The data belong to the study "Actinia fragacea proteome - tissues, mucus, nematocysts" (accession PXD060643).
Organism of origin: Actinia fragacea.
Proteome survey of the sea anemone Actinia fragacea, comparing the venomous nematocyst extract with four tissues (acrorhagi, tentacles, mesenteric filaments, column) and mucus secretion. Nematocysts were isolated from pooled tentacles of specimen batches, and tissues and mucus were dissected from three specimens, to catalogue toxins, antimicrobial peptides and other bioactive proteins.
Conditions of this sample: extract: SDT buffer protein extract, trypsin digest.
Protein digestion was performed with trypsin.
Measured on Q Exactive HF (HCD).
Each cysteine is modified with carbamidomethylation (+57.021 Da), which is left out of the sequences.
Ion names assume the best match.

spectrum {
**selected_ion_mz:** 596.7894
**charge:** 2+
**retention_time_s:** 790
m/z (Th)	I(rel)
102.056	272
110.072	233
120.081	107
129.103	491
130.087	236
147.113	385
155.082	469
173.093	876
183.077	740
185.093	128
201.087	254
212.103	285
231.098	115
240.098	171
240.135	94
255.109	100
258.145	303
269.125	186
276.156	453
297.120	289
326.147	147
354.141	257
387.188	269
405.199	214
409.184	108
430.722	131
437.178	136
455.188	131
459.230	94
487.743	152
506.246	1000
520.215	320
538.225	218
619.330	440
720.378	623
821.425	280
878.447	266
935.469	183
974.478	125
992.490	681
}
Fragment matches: y1 at 147.113, y2 at 276.156, y3 at 405.199, y4 at 506.246, y5 at 619.330, y6 at 720.378, y7 at 821.425, y8 at 878.447, y9 at 935.469, y10 at 992.490, b2 at 201.087, y1-H2O at 129.103, y1-NH3 at 130.087, y2-H2O at 258.145, y3-H2O at 387.188, y8-H2O++ at 430.722, y9-H2O++ at 459.230, y10-H2O at 974.478, y10-H2O++ at 487.743, b2-H2O at 183.077, b3-H2O at 240.098, b4-H2O at 297.120, b5-H2O at 354.141, b6-H2O at 455.188, a1 at 102.056, a2 at 173.093, int TE at 231.098
Putative peptide: EAGGGTTITEEK (0.99)
Modifications: none; Elemental formula: C48H81N13O22; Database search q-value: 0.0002; From protein: Microtubule-associated protein 1B-like (LOC116297751, A0A6P8IAZ9)